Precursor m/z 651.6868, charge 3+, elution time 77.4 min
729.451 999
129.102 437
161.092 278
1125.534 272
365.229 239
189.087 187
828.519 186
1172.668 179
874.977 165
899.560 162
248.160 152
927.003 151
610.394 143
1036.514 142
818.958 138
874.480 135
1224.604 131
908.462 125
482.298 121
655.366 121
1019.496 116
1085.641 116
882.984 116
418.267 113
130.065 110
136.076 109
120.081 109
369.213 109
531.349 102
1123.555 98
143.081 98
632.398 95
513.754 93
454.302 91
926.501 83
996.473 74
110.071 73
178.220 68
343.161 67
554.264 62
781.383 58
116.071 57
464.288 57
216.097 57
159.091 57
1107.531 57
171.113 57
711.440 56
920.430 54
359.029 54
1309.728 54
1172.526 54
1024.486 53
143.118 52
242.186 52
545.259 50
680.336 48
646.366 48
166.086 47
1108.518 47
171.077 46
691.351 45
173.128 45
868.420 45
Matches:
#1 TSQDVLHSWAVPTLGLKT, 0.99
Molecular formula: C88H141N23O27; Monoisotopic mass: 1952.0367 Da; Precursor error: +0.9 ppm; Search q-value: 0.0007; Protein: Cytochrome c oxidase subunit 2 (MT-CO2, P00403); Residues: 155-172; Species: Homo sapiens; Measured neutral mass: 1952.039 Da; Residues the ladder does not order: D4-L6, G15-L16, K17-T18
Fragment ions: 110.071 = imm H; 116.071 = y(2)-NH3 2+; 143.118 = AV-CO internal; 159.091 = imm W; 161.092 = a(2); 171.077 = b(2)-H2O; 171.113 = AV internal; 189.087 = b(2); 216.097 = SQ internal; 242.186 = LK internal; 248.160 = y(2); 343.161 = QDV internal; 365.229 = y(7) 2+; 369.213 = AVPT internal; 418.267 = y(4); 482.298 = PTLGL internal; 531.349 = y(5); 554.264 = b(10)-H2O 2+; 610.394 = PTLGLK internal; 632.398 = y(6); 646.366 = y(12)-H2O 2+; 655.366 = y(12) 2+; 711.440 = y(7)-H2O; 729.451 = y(7); 781.383 = b(7); 818.958 = y(15) 2+; 828.519 = y(8); 868.420 = b(8); 874.480 = y(16)-NH3 2+; 874.977 = y(16)-NH3 2+ isotope; 882.984 = y(16) 2+; 899.560 = y(9); 926.501 = y(17) 2+; 927.003 = y(17) 2+ isotope; 1085.641 = y(10); 1107.531 = b(10)-H2O; 1125.534 = b(10); 1172.668 = y(11); 1224.604 = b(11); 1309.728 = y(12)

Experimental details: The sample derives from Homo sapiens. Experimental condition: extract: HLA-I bound peptides (immunoprecipitation). No protease step here; the peptides were measured undigested. Mass spectrometer Orbitrap Fusion Lumos, fragmentation HCD.